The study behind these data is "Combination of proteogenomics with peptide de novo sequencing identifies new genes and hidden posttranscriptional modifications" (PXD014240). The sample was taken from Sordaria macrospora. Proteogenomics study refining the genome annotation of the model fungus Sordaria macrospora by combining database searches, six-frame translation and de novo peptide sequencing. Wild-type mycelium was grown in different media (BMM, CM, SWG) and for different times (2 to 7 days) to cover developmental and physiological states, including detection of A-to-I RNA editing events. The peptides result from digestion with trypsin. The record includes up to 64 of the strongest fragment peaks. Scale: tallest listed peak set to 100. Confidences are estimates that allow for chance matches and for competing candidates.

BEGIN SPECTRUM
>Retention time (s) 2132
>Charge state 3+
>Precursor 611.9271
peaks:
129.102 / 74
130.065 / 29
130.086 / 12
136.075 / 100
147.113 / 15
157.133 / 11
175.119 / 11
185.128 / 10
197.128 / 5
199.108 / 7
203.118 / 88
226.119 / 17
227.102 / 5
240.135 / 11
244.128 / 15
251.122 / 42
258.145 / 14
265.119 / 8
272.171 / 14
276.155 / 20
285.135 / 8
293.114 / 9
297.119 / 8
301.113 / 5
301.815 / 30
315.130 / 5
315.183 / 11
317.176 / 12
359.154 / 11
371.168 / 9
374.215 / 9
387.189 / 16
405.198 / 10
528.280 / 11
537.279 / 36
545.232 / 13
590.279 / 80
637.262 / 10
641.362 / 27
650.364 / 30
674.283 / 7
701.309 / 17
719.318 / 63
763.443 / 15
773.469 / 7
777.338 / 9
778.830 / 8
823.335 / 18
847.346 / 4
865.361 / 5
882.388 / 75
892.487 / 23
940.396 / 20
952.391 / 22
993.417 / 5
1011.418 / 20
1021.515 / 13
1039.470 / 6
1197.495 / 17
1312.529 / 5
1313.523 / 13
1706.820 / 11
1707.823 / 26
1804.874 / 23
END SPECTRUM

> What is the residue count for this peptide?
Length: 14 residues.

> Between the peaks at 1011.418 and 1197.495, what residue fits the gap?
Observed 186.077, residue mass 186.079, matched to tryptophan (W).

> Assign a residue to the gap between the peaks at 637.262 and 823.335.
The gap equals 186.073 and corresponds to tryptophan (W), which has a residue mass of 186.079.

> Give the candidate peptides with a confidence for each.
  FMDKDWEYEGQEEK: 99%

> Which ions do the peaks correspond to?
129.10 y(1)-H2O
130.09 y(1)-NH3
136.08 imm Y
147.11 y(1)
244.13 internal-DK
251.12 a(2)
258.15 y(2)-H2O
265.12 internal-EY-CO
276.16 y(2)
293.11 internal-EY
297.12 internal-EGQ-H2O
315.13 internal-EGQ
359.15 internal-DKD
387.19 y(3)-H2O
405.20 y(3)
545.23 internal-DKDW
590.28 y(5)
637.26 b(5)
701.31 y(6)-H2O
719.32 y(6)
823.34 b(6)
865.36 y(7)-NH3
882.39 y(7)
952.39 b(7)
993.42 y(8)-H2O
1011.42 y(8)
1197.50 y(9)
1312.53 y(10)
Probably co-isolated: VKGENIPPSDEEKEEILYQAR, charge 4, m/z 611.81; its peaks: y(1) 175.12, y(3) 374.22, b(5) 528.28, y(4) 537.28, b(6) 641.36, y(5) 650.36, y(6) 763.44, y(7) 892.49, y(14) 1706.82